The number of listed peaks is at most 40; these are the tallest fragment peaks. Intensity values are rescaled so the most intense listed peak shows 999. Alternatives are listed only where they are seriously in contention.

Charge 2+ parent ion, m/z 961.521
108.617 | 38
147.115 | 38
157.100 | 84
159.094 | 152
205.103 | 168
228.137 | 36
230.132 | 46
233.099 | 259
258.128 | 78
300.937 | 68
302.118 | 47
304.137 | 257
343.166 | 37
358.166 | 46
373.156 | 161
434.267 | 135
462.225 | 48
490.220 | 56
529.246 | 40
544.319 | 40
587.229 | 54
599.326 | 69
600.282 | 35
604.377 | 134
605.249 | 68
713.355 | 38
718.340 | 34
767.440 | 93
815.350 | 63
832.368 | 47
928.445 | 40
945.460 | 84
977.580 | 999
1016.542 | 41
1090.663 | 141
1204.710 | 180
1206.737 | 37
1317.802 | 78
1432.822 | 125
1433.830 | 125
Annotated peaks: 977.58 (y9), 233.10 (b2), 304.14 (b3), 1204.71 (y11), 205.10 (a2), 373.16 (int. AWD), 159.09 (imm(W)), 1090.66 (y10), 434.27 (y4), 604.38 (y6), 1432.82 (y13), 1433.83 (y13 M+1), 767.44 (y7), 945.46 (b8), 258.13 (int. AW), 1317.80 (y12), 605.25 (b5), 815.35 (b7-NH3), 490.22 (b4), 587.23 (b5-H2O), 462.23 (a4), 832.37 (b7), 302.12 (int. WD), 230.13 (int. AW-CO), 544.32 (int. PLYGI), 529.25 (int. WDLN), 928.45 (b8-NH3), 147.12 (y1), 343.17 (int. DLN), 228.14 (int. LN), 718.34 (b6)
Rank 1: TMAWDLNIPLYGISSLK (very strong, 99%)
Formula: C89H140N20O25S
Calculated mass: 1921.0019 Da
Share of listed intensity explained: 89%
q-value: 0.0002
Source protein: tRNA (Adenosine(37)-N6)-threonylcarbamoyltransferase complex dimerization subunit type 1 TsaB (tsaB, A0A1D2L2W7)
Species: Brochothrix thermosphacta
Order taken from the database: T1-M2, P9-L10, G12-I13, S14-L16

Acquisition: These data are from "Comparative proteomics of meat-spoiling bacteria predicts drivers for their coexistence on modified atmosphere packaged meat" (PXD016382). Sample conditions: material: bacterial cells; medium: meat simulation medium; time: exponential growth phase. The proteins had been digested by trypsin. Instrument: Q Exactive HF-X (fragmentation by HCD).